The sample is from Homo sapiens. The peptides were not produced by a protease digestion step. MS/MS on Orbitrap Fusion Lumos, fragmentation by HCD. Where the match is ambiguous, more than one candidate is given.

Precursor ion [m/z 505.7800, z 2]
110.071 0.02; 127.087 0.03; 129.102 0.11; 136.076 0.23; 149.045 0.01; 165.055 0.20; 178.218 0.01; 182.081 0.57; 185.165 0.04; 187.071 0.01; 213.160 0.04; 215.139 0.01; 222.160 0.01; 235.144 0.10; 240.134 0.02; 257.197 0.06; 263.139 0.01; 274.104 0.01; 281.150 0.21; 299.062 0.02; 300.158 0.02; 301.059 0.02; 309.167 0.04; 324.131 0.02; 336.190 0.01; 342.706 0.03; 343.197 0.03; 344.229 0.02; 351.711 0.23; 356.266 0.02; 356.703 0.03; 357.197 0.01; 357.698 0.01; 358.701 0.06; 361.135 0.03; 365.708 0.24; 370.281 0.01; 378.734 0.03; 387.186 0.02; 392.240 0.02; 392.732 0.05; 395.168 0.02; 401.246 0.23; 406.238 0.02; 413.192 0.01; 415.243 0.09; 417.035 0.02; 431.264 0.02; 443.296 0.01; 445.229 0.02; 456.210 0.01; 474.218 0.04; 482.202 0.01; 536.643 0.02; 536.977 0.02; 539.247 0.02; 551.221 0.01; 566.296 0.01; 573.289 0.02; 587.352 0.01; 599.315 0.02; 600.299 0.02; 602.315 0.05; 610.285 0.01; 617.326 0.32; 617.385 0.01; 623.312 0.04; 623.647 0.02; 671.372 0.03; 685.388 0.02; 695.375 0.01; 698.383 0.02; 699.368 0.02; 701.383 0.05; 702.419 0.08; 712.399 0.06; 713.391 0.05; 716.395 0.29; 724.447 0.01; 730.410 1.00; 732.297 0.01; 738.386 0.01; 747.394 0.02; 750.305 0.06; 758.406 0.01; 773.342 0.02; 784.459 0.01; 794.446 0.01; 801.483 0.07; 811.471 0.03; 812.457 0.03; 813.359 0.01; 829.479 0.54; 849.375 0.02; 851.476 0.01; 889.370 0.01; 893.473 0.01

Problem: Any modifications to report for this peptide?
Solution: Nope.

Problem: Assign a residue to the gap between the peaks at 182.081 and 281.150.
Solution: The spacing comes out at 99.069. That corresponds to valine (V), residue mass 99.068.

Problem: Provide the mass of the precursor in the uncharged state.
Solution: Take the m/z, subtract 1.00728, multiply what remains by 2, and you get 1009.545 Da.

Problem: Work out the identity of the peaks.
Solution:
| m/z | ion |
|---|---|
| 182.081 | y1 |
| 281.150 | y2 |
| 257.197 | b2 |
| 344.229 | b3 |
| 431.264 | b4 |
| 617.326 | b6 |
| 309.167 | b6++ |
| 730.410 | b7 |
| 365.708 | b7++ |
| 829.479 | b8 |
| 415.243 | b8++ |
| 263.139 | y2-H2O |
| 599.315 | b6-H2O |
| 600.299 | b6-NH3 |
| 300.158 | b6-H2O++ |
| 712.399 | b7-H2O |
| 356.703 | b7-H2O++ |
| 357.197 | b7-NH3++ |
| 811.471 | b8-H2O |
| 812.457 | b8-NH3 |
| 406.238 | b8-H2O++ |
| 702.419 | a7 |
| 801.483 | a8 |
| 185.165 | int. IV-CO |
| 187.071 | int. GE |
| 213.160 | int. IV |
| 274.104 | int. SGE |
| 361.135 | int. SSGE |
| 387.186 | int. SGEI |
| 136.076 | immonium Y |

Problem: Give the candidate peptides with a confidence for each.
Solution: KKSSGEIVY 99%

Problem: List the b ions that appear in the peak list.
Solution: b2, b3, b4, b6, b7 and b8.

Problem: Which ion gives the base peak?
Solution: That's b7 at m/z 730.410, in other words the first 7 residues (KKSSGEI), charge 1+.

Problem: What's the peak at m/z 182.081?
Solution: The identity of the m/z 182.081 peak is y1: the last residue (Y), charge 1+.